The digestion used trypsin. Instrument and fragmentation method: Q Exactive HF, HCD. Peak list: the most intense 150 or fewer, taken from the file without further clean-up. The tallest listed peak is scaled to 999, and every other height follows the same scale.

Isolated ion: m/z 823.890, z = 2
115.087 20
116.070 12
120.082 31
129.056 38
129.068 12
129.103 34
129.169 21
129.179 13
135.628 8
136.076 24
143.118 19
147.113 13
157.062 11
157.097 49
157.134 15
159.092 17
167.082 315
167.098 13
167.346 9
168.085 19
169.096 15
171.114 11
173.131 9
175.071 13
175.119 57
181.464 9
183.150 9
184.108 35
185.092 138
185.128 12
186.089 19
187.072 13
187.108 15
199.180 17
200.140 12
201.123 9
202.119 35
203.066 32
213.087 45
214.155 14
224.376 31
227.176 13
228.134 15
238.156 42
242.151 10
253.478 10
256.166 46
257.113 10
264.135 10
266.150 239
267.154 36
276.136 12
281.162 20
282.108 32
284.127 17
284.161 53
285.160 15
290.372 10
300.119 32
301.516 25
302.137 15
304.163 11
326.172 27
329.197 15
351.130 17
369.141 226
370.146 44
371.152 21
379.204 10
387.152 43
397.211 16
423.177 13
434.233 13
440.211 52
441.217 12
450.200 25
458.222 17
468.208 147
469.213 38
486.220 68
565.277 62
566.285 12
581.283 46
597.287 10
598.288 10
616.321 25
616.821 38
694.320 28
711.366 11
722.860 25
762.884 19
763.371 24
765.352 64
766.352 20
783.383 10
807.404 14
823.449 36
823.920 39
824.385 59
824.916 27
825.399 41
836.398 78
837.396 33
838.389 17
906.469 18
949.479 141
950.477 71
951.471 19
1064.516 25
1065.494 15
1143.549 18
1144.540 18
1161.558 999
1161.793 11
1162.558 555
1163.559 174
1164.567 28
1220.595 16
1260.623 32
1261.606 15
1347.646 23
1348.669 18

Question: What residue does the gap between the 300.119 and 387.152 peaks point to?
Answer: Taking the difference yields 87.033, in agreement with serine (S), residue mass 87.032.

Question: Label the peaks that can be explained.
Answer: y11 (1161.56), y11 iso1 (1162.56), internal PS-18 (167.08), internal PSV-18 (266.15), b4-18 (369.14), y11 iso2 (1163.56), b5-18 (468.21), y9 (949.48), internal PS (185.09), y8 (836.40), y9 iso1 (950.48), b5 (486.22), y7 (765.35), y5 (565.28), y1 (175.12), internal PSV (284.16), internal PS-28 (157.10), internal LAA (256.17), y11^2 (581.28), internal DP (213.09), b4-18 iso1 (370.15), b4 (387.15), b5-18 iso1 (469.21), internal PSV-18 iso1 (267.15), y8 iso1 (837.40), y12 (1260.62), b3-18 (282.11), b3 (300.12), b2 (203.07), y6 (694.32), y11 iso3 (1164.57), internal PDL (326.17), y14^2 (722.86), b4-18 iso2 (371.15), y7 iso1 (766.35), internal PS-18 iso1 (168.09), y11-18 (1143.55), a5 (458.22), internal PDLA (397.21), internal SV (187.11), internal LA-28 (157.13), internal SV-18 (169.10), y4 (434.23), a2 (175.07), internal LA (185.13), y5 iso1 (566.29), internal PDLAAE (597.29)

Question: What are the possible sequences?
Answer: SDPSVPDLAAEMGTTR
Confidence: 0.99

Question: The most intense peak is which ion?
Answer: The annotation at m/z 1161.558 is y11, which stands for the last 11 residues (PDLAAEMGTTR), charge 1+.

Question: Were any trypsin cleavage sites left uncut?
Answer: The peptide contains none.

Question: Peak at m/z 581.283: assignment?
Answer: The ion y11^2 gives the peak at m/z 581.283; it corresponds to the last 11 residues (PDLAAEMGTTR), charge 2+.

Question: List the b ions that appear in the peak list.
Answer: b2, b3, b4 and b5.